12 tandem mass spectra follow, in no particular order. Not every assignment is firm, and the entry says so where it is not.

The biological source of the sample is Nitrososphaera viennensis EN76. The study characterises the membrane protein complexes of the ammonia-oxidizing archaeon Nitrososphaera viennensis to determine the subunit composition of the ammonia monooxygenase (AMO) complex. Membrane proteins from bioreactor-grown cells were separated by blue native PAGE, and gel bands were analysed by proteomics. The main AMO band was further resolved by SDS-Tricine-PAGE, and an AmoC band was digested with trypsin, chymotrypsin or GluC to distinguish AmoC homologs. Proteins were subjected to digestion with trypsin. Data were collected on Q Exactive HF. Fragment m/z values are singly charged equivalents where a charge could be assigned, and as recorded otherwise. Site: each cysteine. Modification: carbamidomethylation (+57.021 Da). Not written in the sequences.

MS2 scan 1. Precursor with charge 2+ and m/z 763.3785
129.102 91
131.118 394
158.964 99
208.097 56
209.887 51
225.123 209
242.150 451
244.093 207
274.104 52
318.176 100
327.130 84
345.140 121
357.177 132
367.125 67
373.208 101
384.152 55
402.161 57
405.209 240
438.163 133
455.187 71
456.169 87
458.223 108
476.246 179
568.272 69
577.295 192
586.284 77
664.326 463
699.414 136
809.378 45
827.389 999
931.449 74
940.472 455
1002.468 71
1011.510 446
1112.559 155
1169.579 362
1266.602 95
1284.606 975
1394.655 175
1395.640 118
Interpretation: IQDGTAIYSTASGNK (prob. 0.99)
Matched intensity: 81% | Backbone bonds with an ion: 11 of 14
Ions assigned: y1-H2O+ 129.102, b2-NH3+ 225.123, b2+ 242.150, QD internal 244.093, DGT internal 274.104, y3+ 318.176, DGTA internal 345.140, b3+ 357.177, QDGT internal 402.161, y4+ 405.209, y5+ 476.246, b6-H2O+ 568.272, y6+ 577.295, b6+ 586.284, y7+ 664.326, y8-H2O+ 809.378, y8+ 827.389, b9-H2O+ 931.449, y9+ 940.472, y10+ 1011.510, y11+ 1112.559, y12+ 1169.579, y13-H2O+ 1266.602, y13+ 1284.606, y14-H2O+ 1394.655, y14-NH3+ 1395.640

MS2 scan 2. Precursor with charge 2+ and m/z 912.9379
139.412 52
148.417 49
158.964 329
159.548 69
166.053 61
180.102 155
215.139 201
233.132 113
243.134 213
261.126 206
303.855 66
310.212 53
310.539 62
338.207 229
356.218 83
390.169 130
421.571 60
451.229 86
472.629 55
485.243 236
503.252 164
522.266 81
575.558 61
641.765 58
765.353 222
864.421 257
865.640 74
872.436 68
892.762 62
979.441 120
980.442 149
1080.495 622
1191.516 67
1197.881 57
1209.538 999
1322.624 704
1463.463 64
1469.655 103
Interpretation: ELLM[Oxidation]IETDVNEAFER (prob. 0.99)
Matched intensity: 75% | Backbone bonds with an ion: 10 of 14
Ions assigned: a2+ 215.139, LM[Oxidation]-CO internal 233.132, b2+ 243.134, LM[Oxidation] internal 261.126, b3-H2O+ 338.207, b3+ 356.218, M[Oxidation]IE internal 390.169, y3+ 451.229, b4-H2O+ 485.243, b4+ 503.252, y4+ 522.266, y6+ 765.353, y7+ 864.421, y8+ 979.441, y9+ 1080.495, y10-H2O+ 1191.516, y10+ 1209.538, y11+ 1322.624, y12+ 1469.655

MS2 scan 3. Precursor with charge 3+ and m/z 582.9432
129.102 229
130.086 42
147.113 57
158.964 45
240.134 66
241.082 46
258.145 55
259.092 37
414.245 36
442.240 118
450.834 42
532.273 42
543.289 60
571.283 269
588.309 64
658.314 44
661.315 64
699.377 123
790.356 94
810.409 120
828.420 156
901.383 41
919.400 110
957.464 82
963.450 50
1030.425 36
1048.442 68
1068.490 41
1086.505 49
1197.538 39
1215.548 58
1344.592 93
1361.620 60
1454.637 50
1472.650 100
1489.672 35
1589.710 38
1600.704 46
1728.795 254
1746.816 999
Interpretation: REGVEKEEEEEQQK (prob. 0.99)
Matched intensity: 83% | Backbone bonds with an ion: 10 of 13
Ions assigned: y1-H2O+ 129.102, y1-NH3+ 130.086, y1+ 147.113, EE-H2O internal 241.082, y2-NH3+ 258.145, EE internal 259.092, a4+ 414.245, b4+ 442.240, y4+ 532.273, a5+ 543.289, b5+ 571.283, y5+ 661.315, b6+ 699.377, y6+ 790.356, b7-H2O+ 810.409, b7+ 828.420, y7-H2O+ 901.383, y7+ 919.400, b8+ 957.464, y8-H2O+ 1030.425, y8+ 1048.442, b9-H2O+ 1068.490, b9+ 1086.505, b10-H2O+ 1197.538, b10+ 1215.548, b11+ 1344.592, b12-H2O+ 1454.637, b12+ 1472.650, b13+ 1600.704, precursor+ 1746.816

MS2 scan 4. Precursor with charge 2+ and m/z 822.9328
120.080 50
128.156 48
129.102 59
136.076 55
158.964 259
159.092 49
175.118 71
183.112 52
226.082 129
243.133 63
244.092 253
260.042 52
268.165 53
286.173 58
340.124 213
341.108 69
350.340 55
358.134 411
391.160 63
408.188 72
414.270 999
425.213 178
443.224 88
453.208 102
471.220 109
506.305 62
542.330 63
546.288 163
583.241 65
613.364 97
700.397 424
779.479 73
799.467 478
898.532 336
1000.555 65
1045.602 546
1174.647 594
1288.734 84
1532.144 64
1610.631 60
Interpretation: ENNIEFVVSAQPGLK (prob. 0.99)
Matched intensity: 77% | Backbone bonds with an ion: 10 of 14
Ions assigned: imm F 120.080, y1-H2O+ 129.102, b2-H2O+ 226.082, IE internal 243.133, b2+ 244.092, PGL internal 268.165, b3-H2O+ 340.124, b3-NH3+ 341.108, b3+ 358.134, y4+ 414.270, a4+ 443.224, b4-H2O+ 453.208, b4+ 471.220, y5+ 542.330, b5-NH3+ 583.241, y6+ 613.364, y7+ 700.397, y8+ 799.467, y9+ 898.532, y10+ 1045.602, y11+ 1174.647

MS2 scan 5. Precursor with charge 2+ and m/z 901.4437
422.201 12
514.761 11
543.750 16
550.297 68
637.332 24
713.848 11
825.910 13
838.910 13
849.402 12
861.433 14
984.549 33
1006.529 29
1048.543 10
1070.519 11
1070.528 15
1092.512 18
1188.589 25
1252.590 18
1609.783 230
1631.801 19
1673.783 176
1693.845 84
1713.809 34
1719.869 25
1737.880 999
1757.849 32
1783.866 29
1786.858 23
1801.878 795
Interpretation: QNVDKFCLSIDSTFK (prob. 0.60) or another sequence or form (prob. 0.40)
Ions assigned: y9+ 1070.519, b9+ 1092.512, b10-NH3+ 1188.589, precursor+ 1801.878

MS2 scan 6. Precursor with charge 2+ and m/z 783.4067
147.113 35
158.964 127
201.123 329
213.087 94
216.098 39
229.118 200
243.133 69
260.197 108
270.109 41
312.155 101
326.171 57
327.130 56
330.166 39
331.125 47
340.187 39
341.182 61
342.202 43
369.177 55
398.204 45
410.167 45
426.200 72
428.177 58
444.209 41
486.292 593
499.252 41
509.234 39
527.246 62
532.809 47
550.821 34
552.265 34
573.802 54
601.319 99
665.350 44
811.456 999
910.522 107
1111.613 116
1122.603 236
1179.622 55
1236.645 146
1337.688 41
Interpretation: DITGGPDVPIDPELK (prob. 0.99)
Matched intensity: 82% | Backbone bonds with an ion: 10 of 14
Ions assigned: y1+ 147.113, a2+ 201.123, PD internal 213.087, TGG internal 216.098, b2+ 229.118, EL internal 243.133, y2+ 260.197, GPD internal 270.109, b3-H2O+ 312.155, PID internal 326.171, GGPD internal 327.130, b3+ 330.166, PEL internal 340.187, b4-H2O+ 369.177, b5-H2O+ 426.200, b5+ 444.209, y4+ 486.292, PIDPE internal 552.265, y5+ 601.319, PIDPEL internal 665.350, y7+ 811.456, y8+ 910.522, y10+ 1122.603, y11+ 1179.622, y12+ 1236.645, y13+ 1337.688

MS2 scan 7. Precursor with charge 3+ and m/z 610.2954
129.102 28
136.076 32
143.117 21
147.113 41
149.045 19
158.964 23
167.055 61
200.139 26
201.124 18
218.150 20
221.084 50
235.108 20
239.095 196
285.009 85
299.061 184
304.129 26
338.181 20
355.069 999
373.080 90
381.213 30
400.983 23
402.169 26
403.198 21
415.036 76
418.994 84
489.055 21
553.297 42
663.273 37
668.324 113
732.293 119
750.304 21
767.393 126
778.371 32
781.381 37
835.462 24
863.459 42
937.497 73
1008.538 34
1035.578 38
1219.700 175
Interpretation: QQDYQSAAGLVDTAYAK (prob. 0.99)
Matched intensity: 25% | Backbone bonds with an ion: 10 of 16
Ions assigned: y1-H2O+ 129.102, imm Y 136.076, y1+ 147.113, y2-H2O+ 200.139, y2-NH3+ 201.124, y2+ 218.150, y3+ 381.213, y5+ 553.297, b5+ 663.273, y6+ 668.324, b6-H2O+ 732.293, b6+ 750.304, y7+ 767.393, y15-NH3++ 778.371, y9+ 937.497, y10+ 1008.538

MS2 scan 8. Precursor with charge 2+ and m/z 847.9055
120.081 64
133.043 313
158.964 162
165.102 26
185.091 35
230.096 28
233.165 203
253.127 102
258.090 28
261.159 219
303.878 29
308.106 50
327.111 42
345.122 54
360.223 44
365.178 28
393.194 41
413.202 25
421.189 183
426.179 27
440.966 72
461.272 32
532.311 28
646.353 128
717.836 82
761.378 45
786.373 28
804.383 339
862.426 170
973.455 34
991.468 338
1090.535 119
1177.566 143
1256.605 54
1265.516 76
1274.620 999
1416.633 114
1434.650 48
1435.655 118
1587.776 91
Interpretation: IFCPSVETDNATGGVK (prob. 0.99)
Matched intensity: 77% | Backbone bonds with an ion: 11 of 15
Ions assigned: imm F 120.081, imm C(cam) 133.043, PS internal 185.091, CP-CO internal 230.096, a2+ 233.165, CP internal 258.090, b2+ 261.159, FC internal 308.106, CPS-H2O internal 327.111, CPS internal 345.122, y4+ 360.223, a3+ 393.194, PSVE internal 413.202, b3+ 421.189, y5+ 461.272, y6+ 532.311, y7+ 646.353, y14++ 717.836, y8+ 761.378, y9+ 862.426, y10-H2O+ 973.455, y10+ 991.468, y11+ 1090.535, y12+ 1177.566, y13-H2O+ 1256.605, y13+ 1274.620, y14-H2O+ 1416.633, y14+ 1434.650

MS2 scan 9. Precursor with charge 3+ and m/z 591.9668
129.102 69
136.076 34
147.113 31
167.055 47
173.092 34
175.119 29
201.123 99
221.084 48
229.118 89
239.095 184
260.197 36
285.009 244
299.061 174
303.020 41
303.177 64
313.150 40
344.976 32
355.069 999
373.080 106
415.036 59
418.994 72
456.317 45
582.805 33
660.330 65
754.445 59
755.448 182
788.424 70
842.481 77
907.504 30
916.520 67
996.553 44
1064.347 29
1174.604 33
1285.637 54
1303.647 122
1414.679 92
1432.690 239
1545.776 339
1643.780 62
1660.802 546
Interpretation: IDIEEEEKKEVEQR (prob. 0.99)
Matched intensity: 42% | Backbone bonds with an ion: 10 of 13
Ions assigned: y1+ 175.119, a2+ 201.123, b2+ 229.118, y2+ 303.177, y5+ 660.330, y6+ 788.424, y7+ 916.520, y9+ 1174.604, y10-H2O+ 1285.637, y10+ 1303.647, y11-H2O+ 1414.679, y11+ 1432.690, y12+ 1545.776, y13-NH3+ 1643.780, y13+ 1660.802

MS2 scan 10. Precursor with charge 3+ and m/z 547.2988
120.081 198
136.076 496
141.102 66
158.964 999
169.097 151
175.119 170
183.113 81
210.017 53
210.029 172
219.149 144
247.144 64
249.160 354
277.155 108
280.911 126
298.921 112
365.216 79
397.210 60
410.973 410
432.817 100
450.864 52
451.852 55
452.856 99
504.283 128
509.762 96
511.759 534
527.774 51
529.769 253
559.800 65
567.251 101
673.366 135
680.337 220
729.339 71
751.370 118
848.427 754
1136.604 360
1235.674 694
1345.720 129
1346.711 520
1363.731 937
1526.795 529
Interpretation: LYQVEYAIETVRR (prob. 0.90)
Matched intensity: 47% | Backbone bonds with an ion: 5 of 12
Ions assigned: imm Y 136.076, y1+ 175.119, a2+ 249.160, b2+ 277.155, b4+ 504.283, y9-H2O++ 559.800, y11-H2O++ 673.366, y9+ 1136.604, y10+ 1235.674, y11-H2O+ 1345.720, y11-NH3+ 1346.711, y11+ 1363.731, y12+ 1526.795

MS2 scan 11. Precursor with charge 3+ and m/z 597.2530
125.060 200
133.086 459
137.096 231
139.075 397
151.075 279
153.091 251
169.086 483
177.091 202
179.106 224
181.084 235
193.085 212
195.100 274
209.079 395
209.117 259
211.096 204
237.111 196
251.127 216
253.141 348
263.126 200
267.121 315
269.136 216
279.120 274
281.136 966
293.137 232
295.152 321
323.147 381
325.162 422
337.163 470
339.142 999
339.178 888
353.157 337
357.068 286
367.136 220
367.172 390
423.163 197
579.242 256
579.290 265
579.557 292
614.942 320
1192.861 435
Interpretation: [Gln->pyro-Glu]-QGMKEM[Oxidation]GYSM[Oxidation]DWRR (prob. 0.35) or [Gln->pyro-Glu]-QGM[Oxidation]KEM[Oxidation]GYSMDWRR (prob. 0.15) or [Gln->pyro-Glu]-QGM[Oxidation]KEMGYSM[Oxidation]DWRR (prob. 0.10) or another sequence or form (prob. 0.40)
Ions assigned, assuming the first: b5++ 279.120

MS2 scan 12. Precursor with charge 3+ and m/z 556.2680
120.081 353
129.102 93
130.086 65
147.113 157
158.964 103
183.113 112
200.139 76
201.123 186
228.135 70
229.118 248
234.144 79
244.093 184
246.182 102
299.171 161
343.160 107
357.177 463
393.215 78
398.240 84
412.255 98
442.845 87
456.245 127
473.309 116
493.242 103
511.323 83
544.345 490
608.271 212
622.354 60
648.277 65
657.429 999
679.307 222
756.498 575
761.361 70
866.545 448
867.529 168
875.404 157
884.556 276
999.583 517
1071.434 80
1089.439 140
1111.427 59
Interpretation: FSFHELNLADCVSK (prob. 0.99)
Matched intensity: 20% | Backbone bonds with an ion: 8 of 13
Ions assigned: imm F 120.081, y1-H2O+ 129.102, y1-NH3+ 130.086, y1+ 147.113, y2+ 234.144, y4+ 493.242, y5+ 608.271, b5+ 648.277, y6+ 679.307, b6+ 761.361, b7+ 875.404